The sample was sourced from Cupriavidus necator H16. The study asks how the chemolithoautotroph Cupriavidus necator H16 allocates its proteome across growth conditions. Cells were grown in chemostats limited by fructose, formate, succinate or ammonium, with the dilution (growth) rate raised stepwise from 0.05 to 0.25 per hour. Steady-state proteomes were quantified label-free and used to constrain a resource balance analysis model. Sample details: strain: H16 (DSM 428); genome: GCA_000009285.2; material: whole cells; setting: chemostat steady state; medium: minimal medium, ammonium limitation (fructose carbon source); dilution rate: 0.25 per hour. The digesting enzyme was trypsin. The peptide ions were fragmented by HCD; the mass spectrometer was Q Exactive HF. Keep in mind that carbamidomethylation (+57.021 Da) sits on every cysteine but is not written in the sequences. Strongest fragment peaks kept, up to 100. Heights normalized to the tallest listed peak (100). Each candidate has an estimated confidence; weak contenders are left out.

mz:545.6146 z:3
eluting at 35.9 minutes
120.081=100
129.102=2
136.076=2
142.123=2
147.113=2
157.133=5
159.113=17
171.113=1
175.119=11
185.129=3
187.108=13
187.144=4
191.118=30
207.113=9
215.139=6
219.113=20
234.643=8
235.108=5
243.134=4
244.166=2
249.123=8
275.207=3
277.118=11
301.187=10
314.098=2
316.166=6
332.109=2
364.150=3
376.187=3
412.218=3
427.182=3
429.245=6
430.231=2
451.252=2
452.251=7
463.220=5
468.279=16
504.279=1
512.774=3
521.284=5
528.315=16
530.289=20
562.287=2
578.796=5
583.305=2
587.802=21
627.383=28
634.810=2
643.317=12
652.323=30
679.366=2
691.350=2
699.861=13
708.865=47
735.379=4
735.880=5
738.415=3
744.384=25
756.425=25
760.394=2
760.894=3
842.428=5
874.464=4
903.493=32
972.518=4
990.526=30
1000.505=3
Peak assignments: 175.12: y1, 468.28: y3, 234.64: y3^2, 583.31: y4, 430.23: y6^2, 530.29: y8^2, 587.80: y9^2, 652.32: y10^2, 708.87: y11^2, 744.38: y12^2, 219.11: b2, 451.25: y3-NH3, 679.37: y5-NH3, 842.43: y6-NH3, 521.28: y8-H2O^2, 578.80: y9-H2O^2, 643.32: y10-H2O^2, 699.86: y11-H2O^2, 735.38: y12-H2O^2, 191.12: a2, 157.13: int(AI-CO), 185.13: int(AI), 215.14: int(IE-CO), 243.13: int(IE), 314.10: int(EDS-H2O), 332.11: int(EDS), 120.08: immonium F, 136.08: immonium Y, 735.88: y12-H2O^2 isotope
Best match: FAIEDSIYIDHRR (99%)
Elemental formula: C73H111N21O22 | Calculated monoisotopic mass: 1633.8213 Da | Precursor error: +0.4 ppm | Matched intensity: 59% | Cleavages seen: 9 of 12 | Protein's organism: Cupriavidus necator | Observed mass: 1633.822 Da | Order not fixed by the main ion series: S6-I7, Y8-I9, H11-R12
Probable second peptide in the scan: VSFEVVQGPK (2+), giving 147.11: y1, 187.11: b2, 244.17: y2, 301.19: y3, 429.25: y4, 463.22: b4, 528.32: y5, 562.29: b5, 627.38: y6, 756.43: y7, 903.49: y8, 990.53: y9